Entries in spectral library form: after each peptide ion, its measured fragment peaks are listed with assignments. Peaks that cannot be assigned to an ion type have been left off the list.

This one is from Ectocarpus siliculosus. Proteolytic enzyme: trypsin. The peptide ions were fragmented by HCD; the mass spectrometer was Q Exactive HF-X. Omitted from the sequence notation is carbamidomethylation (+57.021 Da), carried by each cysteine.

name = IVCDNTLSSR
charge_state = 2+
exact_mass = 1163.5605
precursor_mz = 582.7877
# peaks
[1051.484,110] y9,
[952.416,837] y8,
[935.389,56] y8-NH3,
[934.405,34] y8-H2O,
[792.384,270] y7,
[775.365,26] y7-NH3,
[677.358,210] y6,
[563.316,94] y5,
[526.251,30] y9(2+),
[491.157,27] internal CDNT,
[476.712,132] y8(2+),
[468.200,71] y8-NH3(2+),
[467.706,56] y8-H2O(2+),
[462.268,95] y4,
[390.109,33] internal CDN,
[373.192,37] b3,
[349.184,145] y3,
[276.065,81] internal CD,
[262.152,48] y2,
[260.107,53] internal VC,
[213.160,287] b2,
[185.165,999] a2,
[175.119,142] y1,
[133.043,226] C(cam) immonium,
[86.097,696] L/I immonium
ID confidence: firm, 99%